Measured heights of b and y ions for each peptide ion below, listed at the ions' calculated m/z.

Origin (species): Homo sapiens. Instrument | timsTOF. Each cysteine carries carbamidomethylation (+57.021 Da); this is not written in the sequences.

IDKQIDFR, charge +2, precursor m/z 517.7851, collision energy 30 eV
322.187; 43 (y2) / 437.214; 27 (y3) / 485.272; 29 (b4) / 550.298; 51 (y4) / 678.357; 100 (y5) / 806.452; 13 (y6) / 921.479; 24 (y7)

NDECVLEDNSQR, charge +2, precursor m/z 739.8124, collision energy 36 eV
230.077; 62 (b2) / 359.120; 17 (b3) / 504.252; 47 (y4) / 519.150; 33 (b4) / 618.219; 66 (b5) / 619.279; 47 (y5) / 731.303; 16 (b6) / 748.322; 100 (y6) / 860.345; 18 (b7) / 861.406; 85 (y7) /
960.474; 45 (y8) / 1120.505; 17 (y9) / 1364.575; 32 (y11)

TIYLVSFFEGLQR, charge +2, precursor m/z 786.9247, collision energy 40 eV
378.202; 46 (b3) / 416.262; 41 (y3) / 590.355; 38 (b5) / 602.326; 100 (y5) / 677.387; 42 (b6) / 749.394; 27 (y6) / 896.462; 35 (y7) / 983.495; 26 (y8) / 1082.563; 29 (y9) / 1195.647; 13 (y10) /
1358.710; 33 (y11)

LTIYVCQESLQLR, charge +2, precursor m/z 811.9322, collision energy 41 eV
288.203; 55 (y2) / 328.223; 11 (b3) / 416.262; 14 (y3) / 491.286; 31 (b4) / 529.346; 4 (y4) / 590.355; 37 (b5) / 616.378; 54 (y5) / 745.420; 41 (y6) / 873.479; 52 (y7) / 1033.510; 100 (y8) /
1094.519; 18 (b9) / 1132.578; 15 (y9) / 1295.641; 4 (y10) / 1408.725; 25 (y11)

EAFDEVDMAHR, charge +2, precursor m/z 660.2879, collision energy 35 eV
312.178; 22 (y2) / 383.215; 51 (y3) / 463.182; 17 (b4) / 514.255; 32 (y4) / 592.225; 20 (b5) / 629.282; 100 (y5) / 691.293; 8 (b6) / 728.351; 31 (y6) / 806.320; 3 (b7) / 857.393; 19 (y7) /
937.361; 18 (b8) / 972.420; 83 (y8) / 1119.489; 19 (y9) / 1190.526; 13 (y10)

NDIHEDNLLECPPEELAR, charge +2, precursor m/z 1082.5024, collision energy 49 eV
480.220; 100 (b4) / 488.283; 71 (y4) / 609.263; 55 (b5) / 811.431; 30 (y7) / 951.417; 20 (b8) / 971.461; 22 (y8) / 1064.501; 19 (b9) / 1100.504; 41 (y9) / 1213.588; 22 (y10) / 1353.574; 51 (b11)

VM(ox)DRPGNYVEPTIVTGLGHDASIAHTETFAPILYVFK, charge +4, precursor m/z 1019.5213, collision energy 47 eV
393.250; 20 (y3) / 475.213; 64 (b8^2+) / 518.239; 46 (b4) / 524.748; 100 (b9^2+) / 556.313; 13 (y4) / 589.269; 48 (b10^2+) / 688.319; 35 (b12^2+) / 786.356; 41 (b7) / 879.534; 40 (y7) / 949.420; 33 (b8) /
950.571; 34 (y8) / 1048.488; 23 (b9) / 1080.560; 29 (y19^2+) / 1165.613; 34 (y21^2+) / 1194.123; 58 (y22^2+) / 1327.730; 42 (y11)